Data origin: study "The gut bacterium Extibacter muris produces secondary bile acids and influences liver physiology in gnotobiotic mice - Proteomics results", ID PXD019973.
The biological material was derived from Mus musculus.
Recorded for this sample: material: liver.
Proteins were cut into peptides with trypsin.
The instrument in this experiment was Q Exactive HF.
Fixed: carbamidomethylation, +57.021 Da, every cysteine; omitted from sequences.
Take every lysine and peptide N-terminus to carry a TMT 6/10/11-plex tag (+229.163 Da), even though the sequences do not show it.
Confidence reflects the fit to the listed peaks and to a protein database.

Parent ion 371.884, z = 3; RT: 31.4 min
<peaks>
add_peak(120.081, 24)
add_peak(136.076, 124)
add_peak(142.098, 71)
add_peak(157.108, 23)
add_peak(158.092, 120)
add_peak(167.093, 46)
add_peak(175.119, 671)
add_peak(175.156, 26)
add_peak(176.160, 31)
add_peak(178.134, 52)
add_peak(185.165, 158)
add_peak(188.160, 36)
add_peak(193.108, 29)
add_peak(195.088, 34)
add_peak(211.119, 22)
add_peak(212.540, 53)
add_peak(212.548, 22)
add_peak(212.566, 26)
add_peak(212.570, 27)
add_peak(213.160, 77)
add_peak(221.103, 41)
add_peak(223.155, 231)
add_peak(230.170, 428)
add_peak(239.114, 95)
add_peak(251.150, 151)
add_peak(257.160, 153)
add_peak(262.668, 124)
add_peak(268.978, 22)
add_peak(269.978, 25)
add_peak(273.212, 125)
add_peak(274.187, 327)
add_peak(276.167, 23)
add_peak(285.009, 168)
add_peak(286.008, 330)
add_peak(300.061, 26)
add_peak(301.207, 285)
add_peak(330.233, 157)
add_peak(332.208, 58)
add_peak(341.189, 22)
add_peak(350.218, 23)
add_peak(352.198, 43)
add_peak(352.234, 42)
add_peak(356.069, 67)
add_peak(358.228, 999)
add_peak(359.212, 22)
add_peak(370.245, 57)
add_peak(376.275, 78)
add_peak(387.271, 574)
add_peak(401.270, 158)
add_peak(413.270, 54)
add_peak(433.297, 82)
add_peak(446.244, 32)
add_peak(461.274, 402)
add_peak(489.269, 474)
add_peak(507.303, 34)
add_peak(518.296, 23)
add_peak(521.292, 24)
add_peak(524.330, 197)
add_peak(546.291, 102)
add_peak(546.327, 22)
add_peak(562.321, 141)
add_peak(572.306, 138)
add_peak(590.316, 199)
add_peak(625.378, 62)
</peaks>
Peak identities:
- y1-18, 157.108
- y1-17, 158.092
- y1, 175.119
- internal-IV-28, 185.165
- internal-TH-28, 211.119
- internal-IV, 213.160
- internal-TH-18, 221.103
- internal-HI-28, 223.155
- cleaved tag, 230.170
- internal-TH, 239.114
- internal-HI, 251.150
- y2-17, 257.160
- y4(2+), 262.668
- a1, 273.212
- y2, 274.187
- b1, 301.207
- a2, 330.233
- internal-HIV, 350.218
- internal-THI, 352.198
- b2, 358.228
- y3-17, 370.245
- y3, 387.271
- a3, 461.274
- b3, 489.269
- y4-17, 507.303
- y4, 524.330
- a4, 562.321
- b4-18, 572.306
- b4, 590.316
- y5, 625.378
Peptide: AGMTHIVR
Confidence in the match: very high, 99%
Mods: only the fixed ones | Elemental formula: C45[13C]4H85N14[15N]O12S | Theoretical neutral mass: 1112.6327 Da | Cleavages seen: 7 of 7 | Species: Mus musculus | Neutral mass: 1112.630 Da | Order not fixed by the main ion series: none